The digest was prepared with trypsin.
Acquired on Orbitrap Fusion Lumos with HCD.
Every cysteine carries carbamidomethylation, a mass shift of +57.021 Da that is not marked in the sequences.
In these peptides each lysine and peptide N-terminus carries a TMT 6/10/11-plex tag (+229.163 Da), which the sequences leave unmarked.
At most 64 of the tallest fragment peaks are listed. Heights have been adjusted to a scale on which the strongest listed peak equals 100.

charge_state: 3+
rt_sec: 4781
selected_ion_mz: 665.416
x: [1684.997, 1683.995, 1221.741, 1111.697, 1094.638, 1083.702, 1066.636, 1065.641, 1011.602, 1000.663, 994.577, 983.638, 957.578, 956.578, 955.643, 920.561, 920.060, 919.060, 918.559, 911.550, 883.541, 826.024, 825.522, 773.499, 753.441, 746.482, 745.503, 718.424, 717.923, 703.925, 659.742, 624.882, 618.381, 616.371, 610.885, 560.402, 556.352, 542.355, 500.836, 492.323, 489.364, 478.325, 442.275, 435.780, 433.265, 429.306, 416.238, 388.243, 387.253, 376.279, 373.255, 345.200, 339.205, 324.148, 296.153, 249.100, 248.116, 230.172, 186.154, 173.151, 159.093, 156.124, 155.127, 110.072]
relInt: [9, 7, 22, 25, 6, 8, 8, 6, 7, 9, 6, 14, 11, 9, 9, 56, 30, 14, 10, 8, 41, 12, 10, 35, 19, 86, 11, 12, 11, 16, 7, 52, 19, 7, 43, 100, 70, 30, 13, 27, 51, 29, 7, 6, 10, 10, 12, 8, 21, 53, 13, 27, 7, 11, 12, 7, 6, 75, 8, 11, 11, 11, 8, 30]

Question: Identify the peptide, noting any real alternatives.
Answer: {"DAKPLQHWALK": "high"}

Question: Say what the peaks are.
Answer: 560.40 (y3), 746.48 (y4), 230.17 (tag ion), 556.35 (b6++), 376.28 (y1), 624.88 (b7++), 489.36 (y2), 883.54 (y5), 773.50 (b3), 110.07 (imm H), 492.32 (b5++), 345.20 (b1), 1111.70 (b6), 1221.74 (y8), 387.25 (b3++), 753.44 (b9++), 983.64 (b5), 826.02 (y10++ isotope), 416.24 (b2), 296.15 (internal-HW-CO), 718.42 (b8++ isotope), 745.50 (a3), 324.15 (internal-HW), 717.92 (b8++), 159.09 (imm W), 429.31 (internal-AK), 825.52 (y10++), 955.64 (a5), 1083.70 (a6), 388.24 (a2), 1011.60 (y6), 442.28 (y5++), 616.37 (b7-NH3++), 339.21 (internal-PLQ), 659.74 (precursor-NH3+++), 994.58 (y6-NH3), 435.78 (b4++)

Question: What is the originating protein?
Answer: Dihydropteroate synthase DHPS (Dhaf_2792, B8FX97), residues 23 to 33.

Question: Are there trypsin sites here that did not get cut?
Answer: The peptide contains none.